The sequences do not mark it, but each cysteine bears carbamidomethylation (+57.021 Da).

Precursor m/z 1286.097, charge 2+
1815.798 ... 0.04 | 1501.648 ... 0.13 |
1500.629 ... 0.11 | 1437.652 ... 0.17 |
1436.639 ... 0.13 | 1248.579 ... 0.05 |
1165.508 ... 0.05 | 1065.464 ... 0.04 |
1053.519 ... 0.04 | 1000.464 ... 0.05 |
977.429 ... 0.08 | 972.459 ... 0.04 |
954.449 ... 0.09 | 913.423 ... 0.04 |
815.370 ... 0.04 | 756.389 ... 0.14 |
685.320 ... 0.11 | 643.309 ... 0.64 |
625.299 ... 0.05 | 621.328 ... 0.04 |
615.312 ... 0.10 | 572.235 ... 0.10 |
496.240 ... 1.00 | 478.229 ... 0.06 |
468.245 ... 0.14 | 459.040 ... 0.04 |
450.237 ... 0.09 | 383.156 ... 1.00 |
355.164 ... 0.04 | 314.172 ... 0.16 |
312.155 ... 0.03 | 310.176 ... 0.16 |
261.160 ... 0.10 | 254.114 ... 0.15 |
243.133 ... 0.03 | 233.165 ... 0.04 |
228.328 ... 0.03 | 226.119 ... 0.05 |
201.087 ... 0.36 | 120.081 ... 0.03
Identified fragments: 120.081 = Imm-F, 201.087 = internal AE, 226.119 = a3, 233.165 = internal LF-CO, 243.133 = internal EL, 254.114 = b3, 261.160 = internal LF, 310.176 = y2, 314.172 = internal AEL, 355.164 = a4, 383.156 = b4, 468.245 = a5, 478.229 = b5-H2O, 496.240 = b5, 572.235 = y4, 615.312 = a6, 621.328 = y5-CH4SO, 625.299 = b6-H2O, 643.309 = b6, 685.320 = y5, 756.389 = b7, 954.449 = b9-H2O, 972.459 = b9, 977.429 = y7, 1000.464 = y8-CH4SO, 1053.519 = b10-H2O, 1165.508 = y9, 1248.579 = y10-CH4SO, 1815.798 = y15
Candidates, best first:
  (pyro)-QAAELFLDTVSTFTSYELM(ox)DYK, probability 99%
Theoretical neutral mass: 2570.1774 Da
Bond coverage: 11 of 21
Protein match: 26S proteasome non-ATPase regulatory subunit 6 (PSMD6, Q15008)
Protein positions: 196-217
Residues whose order the peaks leave open: Q1-A3, D8-T9, V10-F13, T14-S15, Y16-E17, M19-D20, Y21-K22

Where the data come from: Taxon: Homo sapiens. Formaldehyde cross-linking, lysis with bortezomib, anti-FLAG agarose pull-down, 3xFLAG peptide elution, decrosslinking in LDS buffer, short SDS-PAGE, in-gel trypsin digestion, LC-MS/MS on Q Exactive. Recorded for this sample: strain: HCT116; material: cells; genotype: PSMD6-EGFP-3xFLAG knock-in (homozygous); treatment: formaldehyde cross-linking 0.2%; extract: anti-FLAG pull-down, FLAG peptide elution. Cleavage enzyme: trypsin. These are HCD spectra acquired on Q Exactive.